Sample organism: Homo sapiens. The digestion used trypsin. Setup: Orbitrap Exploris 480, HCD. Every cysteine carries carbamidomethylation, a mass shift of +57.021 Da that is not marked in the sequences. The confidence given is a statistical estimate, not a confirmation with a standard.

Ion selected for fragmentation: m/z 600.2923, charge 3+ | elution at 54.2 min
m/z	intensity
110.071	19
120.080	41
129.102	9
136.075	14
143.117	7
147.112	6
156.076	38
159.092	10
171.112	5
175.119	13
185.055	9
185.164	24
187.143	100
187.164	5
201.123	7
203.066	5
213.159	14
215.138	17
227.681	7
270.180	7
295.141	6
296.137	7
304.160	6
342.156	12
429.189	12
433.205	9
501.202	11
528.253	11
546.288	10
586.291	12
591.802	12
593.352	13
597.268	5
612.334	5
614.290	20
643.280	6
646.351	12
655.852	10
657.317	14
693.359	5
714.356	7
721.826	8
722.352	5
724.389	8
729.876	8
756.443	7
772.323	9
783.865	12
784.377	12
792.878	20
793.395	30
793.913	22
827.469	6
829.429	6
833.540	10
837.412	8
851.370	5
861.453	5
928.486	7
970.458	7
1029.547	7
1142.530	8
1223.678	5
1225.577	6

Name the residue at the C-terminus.
Histidine, written H.

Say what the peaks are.
156.08: y1
342.16: y2
429.19: y3
528.25: y4
643.28: y5
772.32: y6
970.46: y8
1142.53: y10
792.88: y14^2+
215.14: b2
829.43: b8
928.49: b9
783.87: y14-18^2+
187.14: a2
143.12: internal AV-28
171.11: internal AV
270.18: internal AVV
296.14: internal TGH
110.07: imm. H
120.08: imm. F
159.09: imm. W

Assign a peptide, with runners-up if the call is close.
TIFTGHTAVVEDVSWH (99%)

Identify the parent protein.
Histone-binding protein RBBP4 (RBBP4, Q09028), residues 221 to 236.

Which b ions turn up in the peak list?
b2, b8 and b9.

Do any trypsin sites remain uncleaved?
Missed cleavages: none.

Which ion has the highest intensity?
The peak at m/z 187.143 comes from a2, that is, the first 2 residues (TI), charge 1+, minus CO.